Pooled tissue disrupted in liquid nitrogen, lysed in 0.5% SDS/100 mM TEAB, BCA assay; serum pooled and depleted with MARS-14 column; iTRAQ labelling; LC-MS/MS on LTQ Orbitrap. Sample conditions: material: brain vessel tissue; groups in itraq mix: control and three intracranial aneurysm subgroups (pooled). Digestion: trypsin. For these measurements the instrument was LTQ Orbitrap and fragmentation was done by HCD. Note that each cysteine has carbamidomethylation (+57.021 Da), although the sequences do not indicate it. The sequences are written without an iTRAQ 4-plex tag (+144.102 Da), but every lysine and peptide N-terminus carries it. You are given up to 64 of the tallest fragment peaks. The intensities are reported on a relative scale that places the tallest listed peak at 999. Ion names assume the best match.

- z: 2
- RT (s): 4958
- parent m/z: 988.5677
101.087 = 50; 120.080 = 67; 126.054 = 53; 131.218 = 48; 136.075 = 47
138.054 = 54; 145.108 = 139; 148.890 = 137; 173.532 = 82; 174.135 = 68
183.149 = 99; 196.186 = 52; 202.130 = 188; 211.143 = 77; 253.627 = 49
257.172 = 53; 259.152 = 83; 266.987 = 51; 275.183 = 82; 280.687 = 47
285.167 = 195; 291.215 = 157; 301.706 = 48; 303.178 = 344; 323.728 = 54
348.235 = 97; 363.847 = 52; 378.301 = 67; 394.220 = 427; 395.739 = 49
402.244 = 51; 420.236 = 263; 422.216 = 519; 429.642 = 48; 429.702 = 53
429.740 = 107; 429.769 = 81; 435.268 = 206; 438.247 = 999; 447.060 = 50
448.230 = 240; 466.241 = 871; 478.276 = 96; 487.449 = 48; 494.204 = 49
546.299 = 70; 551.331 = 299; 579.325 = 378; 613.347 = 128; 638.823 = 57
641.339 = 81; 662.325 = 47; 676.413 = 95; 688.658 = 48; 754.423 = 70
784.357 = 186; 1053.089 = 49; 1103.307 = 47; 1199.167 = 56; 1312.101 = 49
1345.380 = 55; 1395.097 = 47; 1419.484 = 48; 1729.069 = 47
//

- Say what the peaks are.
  {"immonium Y": 136.075, "intact tag": 145.108, "a1": 174.135, "int. IP-CO": 183.149, "b1": 202.130, "int. IP": 211.143, "a2": 275.183, "b2-H2O": 285.167, "y1": 291.215, "b2": 303.178, "y2": 348.235, "y3": 435.268, "a3": 438.247, "b3-H2O": 448.230, "b3": 466.241, "y4-NH3": 546.299, "a4": 551.331, "b4": 579.325, "y5": 676.413}

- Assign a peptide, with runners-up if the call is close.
  GTYIPVPIVSELQSGK (confidence 99%)

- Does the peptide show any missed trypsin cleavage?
  Zero.

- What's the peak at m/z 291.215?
  For m/z 291.215, the assignment is y1: the last residue (K), charge 1+.

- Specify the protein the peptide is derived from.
  Coagulation factor XIII A chain (F13A1, P00488), residues 115 to 130.

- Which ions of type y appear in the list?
  y1, y2, y3 and y5.